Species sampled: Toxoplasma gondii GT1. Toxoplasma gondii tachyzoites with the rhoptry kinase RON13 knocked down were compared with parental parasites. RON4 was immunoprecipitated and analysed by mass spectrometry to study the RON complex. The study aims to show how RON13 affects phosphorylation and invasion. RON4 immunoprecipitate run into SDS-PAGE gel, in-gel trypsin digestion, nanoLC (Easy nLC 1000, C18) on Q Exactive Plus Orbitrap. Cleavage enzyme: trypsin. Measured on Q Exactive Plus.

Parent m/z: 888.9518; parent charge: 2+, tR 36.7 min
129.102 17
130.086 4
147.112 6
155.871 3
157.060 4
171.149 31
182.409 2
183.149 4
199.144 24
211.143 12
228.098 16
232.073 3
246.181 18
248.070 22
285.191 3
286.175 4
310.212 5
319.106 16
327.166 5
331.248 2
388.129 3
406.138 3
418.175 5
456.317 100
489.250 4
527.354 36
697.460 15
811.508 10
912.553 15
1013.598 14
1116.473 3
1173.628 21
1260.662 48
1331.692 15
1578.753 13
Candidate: VVSC[+57.0215]ASC[+57.0215]TTNGLAPLVK - 0.99
Formula: C74H129N21O25S2 | Calculated monoisotopic mass: 1775.8910 Da | Cleavages seen: 13 of 16 | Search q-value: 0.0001 | Protein: Glyceraldehyde-3-phosphate dehydrogenase GAPDH2 (TGGT1_269190, S7WDK9) | Residues: 792-808 | Protein's organism: Toxoplasma gondii | Order taken from the database: G11-L12, P14-L15
Peak annotations: 147.112 y1 +K, 246.181 y2 +V, 456.317 y4 +PL, 527.354 y5 +A, 697.460 y7 +GL, 811.508 y8 +N, 912.553 y9 +T, 1013.598 y10 +T, 1173.628 y11 +C[+57.0215], 1260.662 y12 +S, 1331.692 y13 +A, 1578.753 y15 +SC[+57.0215], 199.144 b2 +VV, 286.175 b3 +S, 129.102 y1-H2O, 130.086 y1-NH3, 171.149 a2, 183.149 int. PL-CO, 211.143 int. PL, 232.073 int. C[+57.0215]A, 248.070 int. SC[+57.0215], 310.212 int. PLV, 319.106 int. SC[+57.0215]A, 406.138 int. SC[+57.0215]AS, 418.175 int. VSC[+57.0215]A